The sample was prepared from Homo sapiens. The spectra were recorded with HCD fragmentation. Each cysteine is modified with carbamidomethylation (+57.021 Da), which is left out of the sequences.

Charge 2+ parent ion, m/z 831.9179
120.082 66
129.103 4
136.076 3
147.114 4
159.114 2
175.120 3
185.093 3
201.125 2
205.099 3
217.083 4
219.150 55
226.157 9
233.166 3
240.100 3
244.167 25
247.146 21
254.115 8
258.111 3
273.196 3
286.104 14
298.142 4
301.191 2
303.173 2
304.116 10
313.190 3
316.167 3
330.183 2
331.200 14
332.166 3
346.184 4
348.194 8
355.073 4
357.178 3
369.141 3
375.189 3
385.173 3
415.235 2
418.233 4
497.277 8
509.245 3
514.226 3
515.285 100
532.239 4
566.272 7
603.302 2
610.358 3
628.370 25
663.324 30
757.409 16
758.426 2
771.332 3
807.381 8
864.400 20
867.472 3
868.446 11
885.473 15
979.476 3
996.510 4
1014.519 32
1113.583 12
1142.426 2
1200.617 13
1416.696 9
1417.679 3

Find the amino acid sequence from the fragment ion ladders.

The uncharged mass of the precursor at m/z 831.9179 (2+) is 1661.821 Da.

The y ions, taken from the C-terminus, build up from water plus a proton (19.018):
y1 147.114: +128.096 = K
y2 244.167: +97.053 = P
y3 331.200: +87.033 = S
y4 418.233: +87.033 = S
y5 515.285: +97.052 = P
y6 628.370: +113.085 = L/I
y7 757.409: +129.039 = E
y8 885.473: +128.064 = Q
y9 1014.519: +129.046 = E
y10 1113.583: +99.064 = V
y11 1200.617: +87.034 = S
y13 1416.696: +216.079 = a gap, perhaps D + T, or E + S
From the last y ion up to MH+: 246.13 = a gap, perhaps F + V

b series from the N-terminal end, starting value H+ (1.007):
b2 247.146: +246.139 = a gap, perhaps F + V
b3 348.194: +101.048 = T

Between the cleavages of b 348.194 and y 1200.617, by the precursor mass: 115.02 = D

The steps fix <gap 246.139>TDSVEQELPSSPK, where a mass stands for residues that they leave open. Any L could be I.

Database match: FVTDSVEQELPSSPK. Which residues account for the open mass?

FV weighs 246.137, for the gap of 246.139.
Whole peptide: calculated 1661.815 Da, measured 1661.821.

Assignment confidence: 99%
Fragment assignments: 147.114 is y1, 244.167 is y2, 331.200 is y3, 418.233 is y4, 515.285 is y5, 628.370 is y6, 757.409 is y7, 885.473 is y8, 1014.519 is y9, 1113.583 is y10, 1200.617 is y11, 1416.696 is y13, 247.146 is b2, 348.194 is b3, 129.103 is y1-H2O, 226.157 is y2-H2O, 313.190 is y3-H2O, 497.277 is y5-H2O, 610.358 is y6-H2O, 868.446 is y8-NH3, 996.510 is y9-H2O, 330.183 is b3-H2O, 532.239 is b5-H2O, 219.150 is a2, 185.093 is int(PS), 201.125 is int(VT), 217.083 is int(TD), 240.100 is int(EQ-H2O), 258.111 is int(EQ), 286.104 is int(TDS-H2O), 304.116 is int(TDS), 357.178 is int(VEQ), 120.082 is F immonium